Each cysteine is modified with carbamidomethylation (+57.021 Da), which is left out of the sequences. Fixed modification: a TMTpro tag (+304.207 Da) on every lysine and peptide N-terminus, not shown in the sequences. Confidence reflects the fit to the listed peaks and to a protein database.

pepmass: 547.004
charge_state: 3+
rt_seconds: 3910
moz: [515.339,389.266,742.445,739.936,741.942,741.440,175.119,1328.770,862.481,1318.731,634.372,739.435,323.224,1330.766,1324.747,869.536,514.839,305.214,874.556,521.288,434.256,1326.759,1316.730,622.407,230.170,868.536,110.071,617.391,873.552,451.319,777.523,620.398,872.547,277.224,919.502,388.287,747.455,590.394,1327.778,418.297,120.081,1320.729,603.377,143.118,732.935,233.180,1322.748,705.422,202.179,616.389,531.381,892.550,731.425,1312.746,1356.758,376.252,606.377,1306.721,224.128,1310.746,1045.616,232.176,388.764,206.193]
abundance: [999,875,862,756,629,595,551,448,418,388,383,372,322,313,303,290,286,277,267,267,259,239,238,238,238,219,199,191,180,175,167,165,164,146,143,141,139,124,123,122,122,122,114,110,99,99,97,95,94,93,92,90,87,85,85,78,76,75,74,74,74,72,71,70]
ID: ESILDGLKR
Match confidence: 0.65
Other contenders: ESLIDGIKR, 0.30
The I/L forms fit the peaks equally well.
Assigned peaks (top candidate):
- y1, 175.119
- y4, 777.523
- y4++, 389.266
- y5, 892.550
- y8++, 603.377
- b1, 434.256
- b2, 521.288
- b3, 634.372
- b4, 747.455
- b5, 862.481
- b6, 919.502
- y2-NH3, 590.394
- a3, 606.377
- intact tag, 305.214

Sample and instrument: Derived from Homo sapiens. Cleaved with trypsin. The spectra come from Orbitrap Exploris 480, and fragmentation was by HCD.